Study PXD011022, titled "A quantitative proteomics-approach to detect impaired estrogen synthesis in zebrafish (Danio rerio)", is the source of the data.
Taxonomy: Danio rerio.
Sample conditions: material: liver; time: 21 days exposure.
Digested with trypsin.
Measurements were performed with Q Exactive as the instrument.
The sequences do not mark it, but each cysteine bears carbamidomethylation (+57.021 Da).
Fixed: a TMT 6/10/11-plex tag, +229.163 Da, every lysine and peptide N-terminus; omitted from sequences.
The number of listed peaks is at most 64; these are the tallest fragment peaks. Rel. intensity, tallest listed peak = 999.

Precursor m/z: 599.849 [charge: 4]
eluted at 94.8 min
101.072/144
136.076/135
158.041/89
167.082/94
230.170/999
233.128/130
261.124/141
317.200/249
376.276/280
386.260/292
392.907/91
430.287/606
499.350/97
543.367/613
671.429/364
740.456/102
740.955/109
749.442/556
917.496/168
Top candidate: SLLQMDPYLKPFEK - very strong
Mods: only the fixed ones
Molecular formula: C104[13C]12H185N20[15N]3O28S
Monoisotopic mass: 2395.3794 Da
Backbone bonds with an ion: 7 of 13
Source protein: 1,4-alpha-glucan branching enzyme (gbe1b, A0AB32T5K7)
Species: Danio rerio
Observed mass: 2395.367 Da
Annotated peaks: {"tag ion": 230.170, "b3": 543.367, "b2": 430.287, "y4": 749.442, "b4": 671.429, "y1": 376.276, "b1": 317.200, "b6": 917.496, "Q immonium": 101.072, "int PY": 261.124, "Y immonium": 136.076, "int PY-CO": 233.128, "y8^2 13C": 740.955, "y8^2": 740.456}